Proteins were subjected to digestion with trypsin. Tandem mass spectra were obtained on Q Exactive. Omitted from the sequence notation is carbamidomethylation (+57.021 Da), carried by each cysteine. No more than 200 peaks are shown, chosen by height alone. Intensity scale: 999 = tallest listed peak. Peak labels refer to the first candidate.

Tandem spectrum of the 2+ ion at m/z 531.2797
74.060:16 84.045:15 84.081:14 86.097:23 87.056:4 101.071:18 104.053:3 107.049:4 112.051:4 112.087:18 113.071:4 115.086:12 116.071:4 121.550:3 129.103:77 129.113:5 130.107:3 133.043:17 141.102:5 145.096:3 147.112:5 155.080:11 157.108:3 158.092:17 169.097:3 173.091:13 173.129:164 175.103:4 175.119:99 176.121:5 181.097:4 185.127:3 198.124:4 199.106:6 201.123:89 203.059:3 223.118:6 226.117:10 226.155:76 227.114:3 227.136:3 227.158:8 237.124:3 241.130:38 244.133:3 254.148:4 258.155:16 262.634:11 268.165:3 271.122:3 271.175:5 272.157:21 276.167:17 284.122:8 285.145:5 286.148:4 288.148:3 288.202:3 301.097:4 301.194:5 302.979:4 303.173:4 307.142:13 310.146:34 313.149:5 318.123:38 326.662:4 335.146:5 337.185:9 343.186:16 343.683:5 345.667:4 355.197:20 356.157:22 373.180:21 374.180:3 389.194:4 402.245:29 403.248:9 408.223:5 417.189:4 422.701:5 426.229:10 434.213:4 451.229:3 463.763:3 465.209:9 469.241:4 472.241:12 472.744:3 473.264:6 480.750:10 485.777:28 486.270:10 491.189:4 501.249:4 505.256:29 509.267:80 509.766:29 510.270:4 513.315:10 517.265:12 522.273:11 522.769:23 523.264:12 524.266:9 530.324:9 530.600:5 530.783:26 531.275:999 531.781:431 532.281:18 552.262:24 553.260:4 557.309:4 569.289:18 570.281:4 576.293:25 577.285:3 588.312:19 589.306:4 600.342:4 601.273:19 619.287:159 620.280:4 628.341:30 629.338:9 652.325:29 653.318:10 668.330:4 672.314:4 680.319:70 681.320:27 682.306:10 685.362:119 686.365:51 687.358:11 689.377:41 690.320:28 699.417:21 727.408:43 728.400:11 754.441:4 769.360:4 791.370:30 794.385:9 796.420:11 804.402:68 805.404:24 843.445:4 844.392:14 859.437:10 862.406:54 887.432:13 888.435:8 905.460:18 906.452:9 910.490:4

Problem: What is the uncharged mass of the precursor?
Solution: Neutral mass: 1060.545 Da; formula: (m/z − 1.00728) × 2.

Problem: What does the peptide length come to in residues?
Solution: A total of 9 residues.

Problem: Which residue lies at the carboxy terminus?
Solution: Arginine, symbol R.

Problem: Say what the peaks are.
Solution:
ion	m/z
y1+	175.119
y2+	335.146
y3+	434.213
y4+	505.256
y5+	576.293
y6+	689.377
y7+	804.402
y8++	480.750
b2+	258.155
b3+	373.180
b4+	486.270
b5+	557.309
b6+	628.341
b7+	727.408
b8+	887.432
y1-H2O+	157.108
y1-NH3+	158.092
y2-NH3+	318.123
y3-NH3+	417.189
y8-NH3++	472.241
b2-NH3+	241.130
b3-NH3+	356.157
b4-NH3+	469.241
b7-H2O++	355.197
a1+	74.060
a6+	600.342
a7+	699.417
p-H2O++	522.273
p-NH3++	522.769
Imm-L/I	86.097
Imm-R-NH3	112.087
Imm-R	129.113
Imm-C(cam)	133.043
y1+ 13C	176.121
b3+ 13C	374.180
y8-NH3++ 13C	472.744
b6+ 13C	629.338
y7+ 13C	805.404
b8+ 13C	888.435

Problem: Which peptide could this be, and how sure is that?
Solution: TRDLAAVCR, 0.99
Apparently also in the isolation window: SLATAPGGTCK [z=2] - y1+ 147.112, b2+ 201.123, y2+ 307.142, y4+ 465.209, y6+ 619.287, y7+ 690.320, y8+ 791.370, y9+ 862.406